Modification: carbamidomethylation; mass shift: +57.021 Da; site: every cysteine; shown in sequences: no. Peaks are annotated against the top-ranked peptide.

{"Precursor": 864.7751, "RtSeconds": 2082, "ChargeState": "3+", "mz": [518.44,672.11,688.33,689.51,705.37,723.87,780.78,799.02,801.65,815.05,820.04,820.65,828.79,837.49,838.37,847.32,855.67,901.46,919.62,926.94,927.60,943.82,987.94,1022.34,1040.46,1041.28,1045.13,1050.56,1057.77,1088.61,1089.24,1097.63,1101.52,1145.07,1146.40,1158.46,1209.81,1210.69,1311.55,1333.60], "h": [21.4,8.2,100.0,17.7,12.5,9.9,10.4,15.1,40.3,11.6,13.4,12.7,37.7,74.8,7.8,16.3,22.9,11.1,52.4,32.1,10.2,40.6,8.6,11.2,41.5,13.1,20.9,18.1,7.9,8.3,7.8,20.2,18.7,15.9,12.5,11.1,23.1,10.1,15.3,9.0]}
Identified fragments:
705.37	y6
919.62	y8
1146.40	y10
1045.13	y18^2
1101.52	y19^2
1158.46	y20^2
1333.60	b11
723.87	b12^2
780.78	b13^2
837.49	b14^2
1088.61	b19^2
1145.07	b20^2
1209.81	b21^2
901.46	y8-H2O
987.94	y17^2 or b17^2
Top hit: NYLLNEKPDVM(+15.99)INIVDSSNIER
Confidence: near certain, 99%
Chemical formula: C111H182N30O39S; Theoretical neutral mass: 2591.2901 Da; Error: +5.1 ppm; Explained intensity: 35%; Bond coverage: 11 of 21; Observed mass: 2591.303 Da; Residues the ladder does not order: N1-Y2, N5-M11, V15-D16, S17-N19

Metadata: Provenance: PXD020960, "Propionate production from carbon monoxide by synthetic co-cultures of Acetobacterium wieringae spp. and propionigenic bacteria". The study covers Acetobacterium wieringae and Anaerotignum neopropionicum DSM 3847. Sample conditions: strain: Acetobacterium wieringae strain JM + Anaerotignum neopropionicum DSM 3847; material: cell pellet; treatment: carbon monoxide with 20 mM acetate; medium: basal medium with 1 mM formate, 0.1 g/L yeast extract, 20 mM acetate, CO/N2/CO2 (50:30:20) headspace; time: day 4; extract: SDS lysate, in-gel trypsin digest; fraction: gel slice 1. Cleavage enzyme: trypsin. The mass spectrometer used was LTQ Orbitrap, with CID as the fragmentation method. Fragment m/z values are accurate only to about 0.5.